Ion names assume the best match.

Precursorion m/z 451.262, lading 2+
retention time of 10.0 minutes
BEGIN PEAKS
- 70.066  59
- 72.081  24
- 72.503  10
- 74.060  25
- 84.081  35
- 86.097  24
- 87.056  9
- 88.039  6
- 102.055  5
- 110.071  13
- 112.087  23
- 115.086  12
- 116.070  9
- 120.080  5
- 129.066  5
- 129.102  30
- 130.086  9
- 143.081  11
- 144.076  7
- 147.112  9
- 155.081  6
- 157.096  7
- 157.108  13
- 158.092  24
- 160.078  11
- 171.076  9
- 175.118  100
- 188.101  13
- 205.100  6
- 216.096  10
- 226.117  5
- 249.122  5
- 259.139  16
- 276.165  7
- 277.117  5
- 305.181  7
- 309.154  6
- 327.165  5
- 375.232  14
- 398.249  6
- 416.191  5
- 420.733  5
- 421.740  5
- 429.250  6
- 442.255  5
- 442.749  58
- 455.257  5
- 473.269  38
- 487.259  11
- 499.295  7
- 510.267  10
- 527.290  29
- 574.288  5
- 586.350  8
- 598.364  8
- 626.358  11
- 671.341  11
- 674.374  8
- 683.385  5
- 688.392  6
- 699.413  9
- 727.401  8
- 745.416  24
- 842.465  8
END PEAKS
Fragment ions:
ion	m/z
y1 +R	175.12
y2 +T	276.17
y3 +V	375.23
y6 +ALE	688.39
y7 +G	745.42
b4	398.25
b5 +E	527.29
b6 +V	626.36
b7 +T	727.40
y1-H2O	157.11
y1-NH3	158.09
y2-NH3	259.14
b5-NH3	510.27
a5	499.30
a6	598.36
a7	699.41
parent-H2O²⁺	442.26
parent-NH3²⁺	442.75
GA internal	129.07
imm V	72.08
imm T	74.06
imm L/I	86.10
imm E	102.06
imm R-NH3	112.09
Potential peptides:
1. RGALEVTR: 99%
Mods: none; Calculated monoisotopic mass: 900.5141 Da; Intensity explained: 51%; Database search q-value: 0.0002; Protein's organism: Nitrospira moscoviensis; Precursor neutral mass: 900.509 Da; Residues whose order the peaks leave open: A3-L4

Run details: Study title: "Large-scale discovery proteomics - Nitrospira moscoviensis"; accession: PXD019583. Sample source (organism): Nitrospira moscoviensis. The digest was prepared with trypsin. Instrument: Q Exactive.